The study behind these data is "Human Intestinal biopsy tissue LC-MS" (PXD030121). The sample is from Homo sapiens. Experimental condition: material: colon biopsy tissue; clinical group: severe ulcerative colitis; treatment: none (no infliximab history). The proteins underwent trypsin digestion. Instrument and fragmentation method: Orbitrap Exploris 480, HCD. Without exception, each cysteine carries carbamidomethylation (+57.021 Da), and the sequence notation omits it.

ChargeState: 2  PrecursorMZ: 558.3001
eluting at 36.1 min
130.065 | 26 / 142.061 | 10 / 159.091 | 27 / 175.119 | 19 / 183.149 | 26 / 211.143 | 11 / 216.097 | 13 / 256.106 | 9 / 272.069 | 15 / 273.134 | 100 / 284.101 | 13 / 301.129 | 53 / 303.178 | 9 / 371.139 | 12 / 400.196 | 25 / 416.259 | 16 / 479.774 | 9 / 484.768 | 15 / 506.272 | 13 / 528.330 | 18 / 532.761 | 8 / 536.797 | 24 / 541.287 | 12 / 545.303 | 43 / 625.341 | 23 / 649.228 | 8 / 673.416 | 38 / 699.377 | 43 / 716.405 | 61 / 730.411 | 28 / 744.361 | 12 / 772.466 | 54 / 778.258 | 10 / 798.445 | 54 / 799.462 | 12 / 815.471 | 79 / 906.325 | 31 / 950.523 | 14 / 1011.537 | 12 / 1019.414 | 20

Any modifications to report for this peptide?
Yes, this peptide has carbamylation on K4.

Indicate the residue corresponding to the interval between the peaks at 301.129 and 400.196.
The interval measures 99.067 and matches valine (V), residue mass 99.068.

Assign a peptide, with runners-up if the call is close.
NWVK[+43.0058]ELQR
How sure: 0.90

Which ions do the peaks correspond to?
273.134 [a2], 815.471 [y6], 716.405 [y5], 798.445 [y6-NH3], 301.129 [b2], 699.377 [y5-NH3], 545.303 [y4], 159.091 [imm. W], 400.196 [b3], 175.119 [y1], 416.259 [y3], 284.101 [b2-NH3], 303.178 [y2]

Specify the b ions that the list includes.
b2 and b3.

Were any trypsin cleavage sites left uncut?
No, none.

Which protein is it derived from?
Ras-related protein Rab-5A (RAB5A, P20339), residues 113 to 120; it is shared, with other genes numbering 1.

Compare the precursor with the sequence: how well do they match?
From the calculated m/z, 558.3014, an error of -2.4 ppm follows.